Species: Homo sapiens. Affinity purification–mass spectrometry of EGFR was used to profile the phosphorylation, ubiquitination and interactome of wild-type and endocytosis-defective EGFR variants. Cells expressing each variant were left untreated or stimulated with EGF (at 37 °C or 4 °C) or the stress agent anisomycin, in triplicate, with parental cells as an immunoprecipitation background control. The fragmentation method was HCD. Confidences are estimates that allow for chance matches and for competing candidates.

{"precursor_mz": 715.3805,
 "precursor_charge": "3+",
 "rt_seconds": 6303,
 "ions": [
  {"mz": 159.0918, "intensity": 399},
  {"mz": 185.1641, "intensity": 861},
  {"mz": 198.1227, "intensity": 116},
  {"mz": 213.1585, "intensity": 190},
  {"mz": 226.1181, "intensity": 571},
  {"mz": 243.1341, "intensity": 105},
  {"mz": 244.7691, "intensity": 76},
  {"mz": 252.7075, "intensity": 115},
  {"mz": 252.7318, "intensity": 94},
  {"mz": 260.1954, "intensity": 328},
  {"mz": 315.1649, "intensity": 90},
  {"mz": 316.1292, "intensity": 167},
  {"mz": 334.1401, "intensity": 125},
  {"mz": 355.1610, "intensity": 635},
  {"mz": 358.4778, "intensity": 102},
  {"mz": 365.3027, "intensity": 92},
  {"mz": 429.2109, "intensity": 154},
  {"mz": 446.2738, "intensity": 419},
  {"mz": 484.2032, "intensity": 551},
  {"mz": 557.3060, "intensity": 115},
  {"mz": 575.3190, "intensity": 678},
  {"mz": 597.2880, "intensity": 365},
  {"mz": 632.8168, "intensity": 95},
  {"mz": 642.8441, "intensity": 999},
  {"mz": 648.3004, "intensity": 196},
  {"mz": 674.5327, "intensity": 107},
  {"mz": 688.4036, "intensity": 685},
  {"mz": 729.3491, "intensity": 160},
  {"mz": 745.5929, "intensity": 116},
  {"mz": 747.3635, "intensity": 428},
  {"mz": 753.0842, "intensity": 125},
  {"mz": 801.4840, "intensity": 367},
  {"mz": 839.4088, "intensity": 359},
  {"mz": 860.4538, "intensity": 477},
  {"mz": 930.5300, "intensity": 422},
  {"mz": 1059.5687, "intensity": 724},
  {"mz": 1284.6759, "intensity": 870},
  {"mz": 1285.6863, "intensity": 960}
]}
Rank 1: IVGEFSNLPQEELIEWIK
How sure: secure, 99%
Modifications: none
Calculated mass: 2143.1201 Da
Cleavages seen: 10 of 17
Source protein: Protein C-mannosyl-transferase DPY19L1 (DPY19L1, Q2PZI1)
Precursor neutral mass: 2143.120 Da
Order taken from the database: I1-V2, G3-N7, P9-Q10, I17-K18
Fragment ions: [(642.8441, "y10++"), (1285.6863, "y10 iso1"), (1284.6759, "y10"), (185.1641, "a2"), (1059.5687, "y8"), (688.4036, "y5"), (575.3190, "y4"), (355.1610, "int PQE"), (226.1181, "int PQ"), (484.2032, "int PQEE"), (860.4538, "b8"), (747.3635, "b7"), (930.5300, "y7"), (446.2738, "y3"), (159.0918, "Imm-W"), (801.4840, "y6"), (597.2880, "int PQEEL"), (260.1954, "y2"), (213.1585, "b2"), (316.1292, "int EW"), (729.3491, "b7-H2O"), (429.2109, "int IEW"), (334.1401, "int GEF"), (198.1227, "int PQ-CO"), (557.3060, "y4-H2O"), (243.1341, "int EL"), (315.1649, "int SNL")]